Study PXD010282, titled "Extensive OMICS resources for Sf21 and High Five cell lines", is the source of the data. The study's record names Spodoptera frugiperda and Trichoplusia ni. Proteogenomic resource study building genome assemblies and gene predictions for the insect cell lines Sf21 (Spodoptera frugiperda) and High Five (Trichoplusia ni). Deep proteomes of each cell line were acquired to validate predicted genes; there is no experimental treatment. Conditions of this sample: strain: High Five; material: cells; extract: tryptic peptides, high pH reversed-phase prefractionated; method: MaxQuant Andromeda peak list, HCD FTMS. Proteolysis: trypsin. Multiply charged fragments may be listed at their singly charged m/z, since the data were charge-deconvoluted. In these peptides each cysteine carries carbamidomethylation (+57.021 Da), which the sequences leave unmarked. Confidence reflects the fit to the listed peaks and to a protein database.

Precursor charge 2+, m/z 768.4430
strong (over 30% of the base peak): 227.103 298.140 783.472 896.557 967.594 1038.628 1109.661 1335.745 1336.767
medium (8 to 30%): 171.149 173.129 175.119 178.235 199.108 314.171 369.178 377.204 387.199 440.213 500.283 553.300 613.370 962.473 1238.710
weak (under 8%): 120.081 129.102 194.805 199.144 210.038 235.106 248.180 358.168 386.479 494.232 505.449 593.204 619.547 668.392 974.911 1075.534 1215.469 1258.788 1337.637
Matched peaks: {"175.119": "y1 +R", "387.199": "y3 +PD", "500.283": "y4 +L", "613.370": "y5 +I", "783.472": "y7 +GL", "896.557": "y8 +L", "967.594": "y9 +A", "1038.628": "y10 +A", "1109.661": "y11 +A", "1238.710": "y12 +E", "668.392": "y13++ +P", "173.129": "a2", "199.108": "PE-CO internal", "227.103": "PE internal", "298.140": "PEA internal", "369.178": "PEAA internal", "440.213": "PEAAA internal", "553.300": "PEAAAL internal"}
Possible identities:
  TVPEAAALGLILPDR 0.99
Modified residues: none | Monoisotopic mass: 1534.8719 Da | Backbone bonds with an ion: 11 of 14 | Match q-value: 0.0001 | Residues whose order the peaks leave open: T1-V2, G9-L10, P13-D14